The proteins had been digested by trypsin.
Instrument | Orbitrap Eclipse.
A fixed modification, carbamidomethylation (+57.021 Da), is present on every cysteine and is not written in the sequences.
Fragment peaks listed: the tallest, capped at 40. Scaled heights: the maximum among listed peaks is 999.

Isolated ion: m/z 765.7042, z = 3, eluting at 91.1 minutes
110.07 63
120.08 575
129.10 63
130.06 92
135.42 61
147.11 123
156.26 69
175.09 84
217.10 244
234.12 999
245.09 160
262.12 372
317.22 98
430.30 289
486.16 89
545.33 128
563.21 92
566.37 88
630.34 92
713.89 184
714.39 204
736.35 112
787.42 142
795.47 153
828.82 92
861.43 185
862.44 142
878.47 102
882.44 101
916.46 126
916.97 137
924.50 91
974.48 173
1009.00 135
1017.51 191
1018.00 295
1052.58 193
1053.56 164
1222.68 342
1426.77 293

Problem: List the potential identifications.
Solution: NFSDSGNFGFGIQEHIDLGIK 99%

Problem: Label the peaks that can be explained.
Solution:
* 234.12 = a2
* 120.08 = immonium F
* 262.12 = b2
* 1222.68 = y11
* 1018.00 = y19 2+ M+1
* 1426.77 = y13
* 430.30 = y4
* 1052.58 = y9
* 1017.51 = y19 2+
* 713.89 = y13 2+
* 245.09 = b2-NH3
* 795.47 = y7
* 787.42 = y14 2+
* 1009.00 = y19-NH3 2+
* 545.33 = y5
* 916.46 = y17 2+
* 147.11 = y1
* 317.22 = y3
* 924.50 = y8
* 110.07 = immonium H
* 129.10 = y1-H2O

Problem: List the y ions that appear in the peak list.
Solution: y1, y3, y4, y5, y7, y8, y9, y11, y13, y14, y17 and y19.

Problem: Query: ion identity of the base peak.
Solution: The ion at m/z 234.12 is a2, corresponding to the first 2 residues (NF), charge 1+, minus CO.

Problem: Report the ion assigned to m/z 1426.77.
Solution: m/z 1426.77 is y13: the last 13 residues (GFGIQEHIDLGIK), charge 1+.

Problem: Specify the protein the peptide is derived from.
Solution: Ribosomal protein RPL11 (RPL11, A0A125YTH5), residues 96 to 116.